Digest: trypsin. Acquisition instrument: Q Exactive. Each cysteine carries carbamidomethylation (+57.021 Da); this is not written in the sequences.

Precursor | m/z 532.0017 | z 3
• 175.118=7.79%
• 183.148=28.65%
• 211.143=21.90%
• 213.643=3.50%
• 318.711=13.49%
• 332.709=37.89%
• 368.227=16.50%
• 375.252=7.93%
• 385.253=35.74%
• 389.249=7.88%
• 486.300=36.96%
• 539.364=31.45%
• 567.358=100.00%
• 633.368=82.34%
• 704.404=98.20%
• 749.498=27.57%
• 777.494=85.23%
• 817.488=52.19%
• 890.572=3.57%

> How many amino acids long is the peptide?
A total of 14 residues.

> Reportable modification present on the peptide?
Modifications to report: none.

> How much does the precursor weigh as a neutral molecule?
Multiplying (m/z − 1.00728) by 3 gives a neutral mass of 1592.983 Da.

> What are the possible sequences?
LRSPLPLLAFTPLR
Conf.: confident, 99%
Other possibilities: nothing close

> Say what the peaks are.
175.118 = y1, 183.148 = int. PL-CO, 211.143 = int. PL, 332.709 = b6++, 368.227 = y3-NH3, 385.253 = y3, 389.249 = b7++, 486.300 = y4, 539.364 = a5, 567.358 = b5, 633.368 = y5, 704.404 = y6, 749.498 = a7, 777.494 = b7, 817.488 = y7, 890.572 = b8

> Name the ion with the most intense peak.
m/z: 567.358 | Ion: b5 | Description: the first 5 residues (LRSPL), charge 1+